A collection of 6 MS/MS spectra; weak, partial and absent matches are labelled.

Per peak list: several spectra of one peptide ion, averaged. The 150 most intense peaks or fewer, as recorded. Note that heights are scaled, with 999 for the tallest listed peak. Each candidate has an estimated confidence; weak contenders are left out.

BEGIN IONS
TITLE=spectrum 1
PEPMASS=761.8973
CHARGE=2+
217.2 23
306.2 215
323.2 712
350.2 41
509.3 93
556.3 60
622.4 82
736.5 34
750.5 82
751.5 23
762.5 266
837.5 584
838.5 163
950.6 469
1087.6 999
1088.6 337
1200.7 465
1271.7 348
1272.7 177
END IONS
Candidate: NHAIHISQLGGGYR
Est. probability: 99%
Also possible: nothing close
What each peak is: b3-NH3 = 306.2, b3 = 323.2, y5 = 509.3, b5-NH3 = 556.3, y6 = 622.4, y7 = 750.5, y7 M+1 = 751.5, y8 = 837.5, y8 M+1 = 838.5, y9 = 950.6, y10 = 1087.6, y10 M+1 = 1088.6, y11 = 1200.7, y12 = 1271.7, y12 M+1 = 1272.7

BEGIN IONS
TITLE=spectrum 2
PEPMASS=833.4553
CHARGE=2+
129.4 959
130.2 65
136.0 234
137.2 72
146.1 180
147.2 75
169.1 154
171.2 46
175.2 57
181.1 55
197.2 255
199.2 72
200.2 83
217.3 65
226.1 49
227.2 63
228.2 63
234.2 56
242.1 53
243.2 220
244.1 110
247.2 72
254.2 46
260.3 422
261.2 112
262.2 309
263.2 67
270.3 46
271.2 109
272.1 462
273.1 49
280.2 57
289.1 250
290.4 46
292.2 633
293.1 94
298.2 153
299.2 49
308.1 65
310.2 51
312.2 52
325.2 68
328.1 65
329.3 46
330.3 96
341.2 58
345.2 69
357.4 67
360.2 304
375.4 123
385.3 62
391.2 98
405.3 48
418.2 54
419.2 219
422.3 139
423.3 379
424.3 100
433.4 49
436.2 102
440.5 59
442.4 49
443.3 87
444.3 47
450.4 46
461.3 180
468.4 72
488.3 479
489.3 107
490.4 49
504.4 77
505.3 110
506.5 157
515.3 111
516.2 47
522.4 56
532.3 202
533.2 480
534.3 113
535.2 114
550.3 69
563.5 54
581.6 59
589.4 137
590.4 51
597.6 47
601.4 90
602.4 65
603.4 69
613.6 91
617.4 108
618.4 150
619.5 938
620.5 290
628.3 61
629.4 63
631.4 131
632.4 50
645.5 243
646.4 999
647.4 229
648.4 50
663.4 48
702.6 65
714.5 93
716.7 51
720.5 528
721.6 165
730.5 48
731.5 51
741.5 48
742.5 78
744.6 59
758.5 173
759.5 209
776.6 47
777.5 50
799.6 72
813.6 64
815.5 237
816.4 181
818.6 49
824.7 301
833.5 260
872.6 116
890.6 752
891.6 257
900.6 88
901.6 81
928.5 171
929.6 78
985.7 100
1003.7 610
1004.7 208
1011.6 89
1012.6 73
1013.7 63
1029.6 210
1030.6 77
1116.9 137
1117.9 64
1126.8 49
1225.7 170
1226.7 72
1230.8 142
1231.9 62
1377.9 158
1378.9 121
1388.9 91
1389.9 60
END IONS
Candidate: QC[Carbamidomethyl]FNLLGITPVYKL
Est. probability: 99%
Also possible: nothing close
What each peak is: imm(Y) = 136.0, y2 = 260.3, b2-H2O = 271.2, b2-NH3 = 272.1, b2 = 289.1, b3-H2O = 418.2, b3-NH3 = 419.2, y3 = 423.3, y3 M+1 = 424.3, b3 = 436.2, y4-H2O = 504.4, y4 = 522.4, b4-H2O = 532.3, b4-NH3 = 533.2, b4-NH3 M+1 = 534.3, b4 = 550.3, y5-H2O = 601.4, y5 = 619.5, y5 M+1 = 620.5, b5-NH3 = 646.4, b5-NH3 M+1 = 647.4, b5 = 663.4, y6-H2O = 702.6, y6 = 720.5, y6 M+1 = 721.6, b6-H2O = 758.5, b6-NH3 = 759.5, b6 = 776.6, b7-H2O = 815.5, p-H2O 2+ = 824.7, y8-H2O = 872.6, y8 = 890.6, y8 M+1 = 891.6, b8-H2O = 928.5, y9-H2O = 985.7, y9 = 1003.7, y9 M+1 = 1004.7, b9-H2O = 1029.6, y10 = 1116.9, y10 M+1 = 1117.9, b11-H2O = 1225.7, y11 = 1230.8, y11 M+1 = 1231.9, y12 = 1377.9, y12 M+1 = 1378.9, b12-H2O = 1388.9

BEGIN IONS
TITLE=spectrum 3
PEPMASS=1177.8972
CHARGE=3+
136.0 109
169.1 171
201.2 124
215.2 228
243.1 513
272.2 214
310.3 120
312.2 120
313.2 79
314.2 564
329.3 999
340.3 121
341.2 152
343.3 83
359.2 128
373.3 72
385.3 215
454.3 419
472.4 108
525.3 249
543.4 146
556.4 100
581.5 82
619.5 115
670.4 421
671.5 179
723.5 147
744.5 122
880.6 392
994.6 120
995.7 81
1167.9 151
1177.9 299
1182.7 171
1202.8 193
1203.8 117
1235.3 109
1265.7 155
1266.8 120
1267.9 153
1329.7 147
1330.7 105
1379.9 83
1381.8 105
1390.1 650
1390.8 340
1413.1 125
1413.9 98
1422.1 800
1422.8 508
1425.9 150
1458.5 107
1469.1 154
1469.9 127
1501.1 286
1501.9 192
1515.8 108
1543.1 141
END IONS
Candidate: LEAAFSAPVLEAYAMTEASHLM[Oxidation]TSNPLPEDGPR
Est. probability: 85%
Also possible: LEAAFSAPVLEAYAM[Oxidation]TEASHLMTSNPLPEDGPR 5%
These differ only in where the modification sits.
What each peak is (best match): a2 = 215.2, b2 = 243.1, y2 = 272.2, b6 2+ = 310.3, y3-NH3 = 312.2, b3 = 314.2, y3 = 329.3, b4 = 385.3, b6 = 619.5, y6 = 670.4, y6 M+1 = 671.5, y8 = 880.6, y9 = 994.6, y9 M+1 = 995.7, y11 = 1182.7, y22 2+ = 1202.8, y12 = 1329.7, y12 M+1 = 1330.7, y26 2+ = 1422.1, y28 2+ = 1501.1

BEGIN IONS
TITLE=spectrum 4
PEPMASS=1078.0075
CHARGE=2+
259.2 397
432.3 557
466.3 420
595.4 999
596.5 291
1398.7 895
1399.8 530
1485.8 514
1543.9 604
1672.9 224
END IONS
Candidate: QILEEGSGPEIDEYYADVK
Est. probability: 60%
Also possible: none of these 40%
What each peak is: y4 = 432.3, b4-H2O = 466.3, y5 = 595.4, y12 = 1398.7, y12 M+1 = 1399.8, y13 = 1485.8

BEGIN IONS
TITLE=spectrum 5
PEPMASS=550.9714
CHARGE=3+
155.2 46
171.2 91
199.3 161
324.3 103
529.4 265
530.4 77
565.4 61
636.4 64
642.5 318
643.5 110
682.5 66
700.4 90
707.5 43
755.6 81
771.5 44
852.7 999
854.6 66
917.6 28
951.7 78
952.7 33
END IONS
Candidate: M[Oxidation]SIGASHVPILLGPSR
Est. probability: 90%
Also possible: nothing close
What each peak is: y5 = 529.4, y5 M+1 = 530.4, y6 = 642.5, y6 M+1 = 643.5, b7-H2O = 682.5, b7 = 700.4, y7 = 755.6, a8 = 771.5, y8 = 852.7, y9 = 951.7, y9 M+1 = 952.7

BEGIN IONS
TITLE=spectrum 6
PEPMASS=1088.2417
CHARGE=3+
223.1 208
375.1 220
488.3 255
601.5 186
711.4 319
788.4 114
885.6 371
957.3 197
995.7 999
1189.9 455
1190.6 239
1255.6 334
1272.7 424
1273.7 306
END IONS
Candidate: LVYHSATSSAGPLHGVALNN[Deamidated]PYQPLSVIDLK
Est. probability: 35%
Also possible: LVYHSATSSAGPLHGVALN[Deamidated]NPYQPLSVIDLK 15%; LVYHSATSSAGPLHGVALNNPYQ[Deamidated]PLSVIDLK 10%; none of these 40%
These differ only in where the modification sits.
What each peak is (best match): y3 = 375.1, y4 = 488.3, b14 2+ = 711.4, y28-H2O 3+ = 957.3, b23 2+ = 1189.9, y11-NH3 = 1255.6, y11 = 1272.7, y11 M+1 = 1273.7

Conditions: The sample was sourced from Zea mays. The method of fragmentation was HCD. Fragment m/z values are accurate only to about 0.5.